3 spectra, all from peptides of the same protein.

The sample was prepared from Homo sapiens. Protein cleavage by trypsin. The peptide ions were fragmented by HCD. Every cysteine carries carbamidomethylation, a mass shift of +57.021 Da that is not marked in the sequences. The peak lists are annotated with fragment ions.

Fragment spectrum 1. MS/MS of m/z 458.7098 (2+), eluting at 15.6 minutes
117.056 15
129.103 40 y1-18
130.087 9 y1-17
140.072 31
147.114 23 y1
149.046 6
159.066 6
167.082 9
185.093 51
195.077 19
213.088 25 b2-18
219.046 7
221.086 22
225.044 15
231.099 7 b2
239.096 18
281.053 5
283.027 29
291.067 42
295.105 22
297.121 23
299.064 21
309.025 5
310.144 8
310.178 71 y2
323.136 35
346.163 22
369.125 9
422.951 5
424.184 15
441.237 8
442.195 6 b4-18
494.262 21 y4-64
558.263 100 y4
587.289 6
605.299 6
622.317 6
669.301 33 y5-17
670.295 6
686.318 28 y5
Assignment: ETQTM[Oxidation]YK
Est. probability: 98%

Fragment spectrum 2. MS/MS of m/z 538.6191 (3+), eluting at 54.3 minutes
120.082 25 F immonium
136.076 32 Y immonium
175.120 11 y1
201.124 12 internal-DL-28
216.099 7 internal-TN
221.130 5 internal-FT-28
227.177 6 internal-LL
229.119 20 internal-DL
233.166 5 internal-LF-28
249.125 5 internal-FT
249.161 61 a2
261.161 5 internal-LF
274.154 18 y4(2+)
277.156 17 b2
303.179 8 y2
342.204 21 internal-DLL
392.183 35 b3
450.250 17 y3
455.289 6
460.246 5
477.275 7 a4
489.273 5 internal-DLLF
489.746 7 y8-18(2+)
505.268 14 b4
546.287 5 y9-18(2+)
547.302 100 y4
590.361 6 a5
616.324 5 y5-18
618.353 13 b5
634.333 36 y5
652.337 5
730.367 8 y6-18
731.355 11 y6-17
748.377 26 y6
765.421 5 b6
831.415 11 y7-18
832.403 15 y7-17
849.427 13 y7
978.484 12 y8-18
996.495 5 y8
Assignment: LYDLLFTNSPFQR
Est. probability: 99%

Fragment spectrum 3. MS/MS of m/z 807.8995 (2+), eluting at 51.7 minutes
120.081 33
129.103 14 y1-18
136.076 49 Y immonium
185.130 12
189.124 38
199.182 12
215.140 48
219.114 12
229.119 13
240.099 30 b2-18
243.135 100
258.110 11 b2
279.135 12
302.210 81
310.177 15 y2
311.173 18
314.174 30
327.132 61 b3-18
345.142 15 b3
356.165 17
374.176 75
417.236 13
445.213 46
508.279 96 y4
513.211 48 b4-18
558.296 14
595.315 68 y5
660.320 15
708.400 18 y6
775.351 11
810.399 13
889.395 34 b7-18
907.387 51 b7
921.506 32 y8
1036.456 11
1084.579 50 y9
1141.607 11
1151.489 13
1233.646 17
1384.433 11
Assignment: [Acetyl]-SQSWYNVLSPTYK
Est. probability: 99%

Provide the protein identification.
Protein Aster-B (GRAMD1B, Q3KR37).

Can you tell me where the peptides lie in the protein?
SQSWYNVLSPTYK (80-92), LYDLLFTNSPFQR (388-400), ETQTMYK (447-453).

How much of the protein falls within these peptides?
In residues: 33 of 738, or 4%.